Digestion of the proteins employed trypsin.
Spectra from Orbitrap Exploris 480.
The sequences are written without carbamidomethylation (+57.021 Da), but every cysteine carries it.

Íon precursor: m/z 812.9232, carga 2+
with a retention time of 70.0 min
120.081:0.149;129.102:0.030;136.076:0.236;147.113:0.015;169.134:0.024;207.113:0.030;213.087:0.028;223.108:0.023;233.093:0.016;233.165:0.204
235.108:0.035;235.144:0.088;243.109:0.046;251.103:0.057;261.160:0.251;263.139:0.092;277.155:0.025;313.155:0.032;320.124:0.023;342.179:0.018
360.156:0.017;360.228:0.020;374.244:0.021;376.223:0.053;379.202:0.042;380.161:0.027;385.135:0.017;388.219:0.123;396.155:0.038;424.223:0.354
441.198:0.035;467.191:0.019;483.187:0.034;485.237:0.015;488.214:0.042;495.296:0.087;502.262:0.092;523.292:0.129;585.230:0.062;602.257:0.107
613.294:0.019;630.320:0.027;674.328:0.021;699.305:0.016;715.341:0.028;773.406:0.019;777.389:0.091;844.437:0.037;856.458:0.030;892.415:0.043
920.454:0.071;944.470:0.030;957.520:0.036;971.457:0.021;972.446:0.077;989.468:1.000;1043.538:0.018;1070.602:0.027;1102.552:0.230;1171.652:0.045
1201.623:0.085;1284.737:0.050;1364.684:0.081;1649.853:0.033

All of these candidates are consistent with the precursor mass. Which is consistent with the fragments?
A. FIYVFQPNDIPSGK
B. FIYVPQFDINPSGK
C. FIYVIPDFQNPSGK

C.

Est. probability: 99%
Interpreted peaks: [(120.081, "immonium F"), (129.102, "y1-H2O"), (136.076, "immonium Y"), (147.113, "y1"), (213.087, "int. PD"), (233.165, "a2"), (235.144, "int. YV-CO"), (243.109, "int. QN"), (261.160, "b2"), (263.139, "int. YV"), (277.155, "int. IY"), (360.156, "int. PDF"), (376.223, "int. IYV"), (388.219, "y4"), (424.223, "b3"), (485.237, "y5-NH3"), (488.214, "int. PDFQ"), (495.296, "a4"), (502.262, "y5"), (523.292, "b4"), (602.257, "int. PDFQN"), (613.294, "y6-NH3"), (630.320, "y6"), (674.328, "y12-NH3²⁺"), (699.305, "int. PDFQNP"), (777.389, "y7"), (892.415, "y8"), (971.457, "y9-H2O"), (972.446, "y9-NH3"), (989.468, "y9"), (1102.552, "y10"), (1201.623, "y11"), (1364.684, "y12")]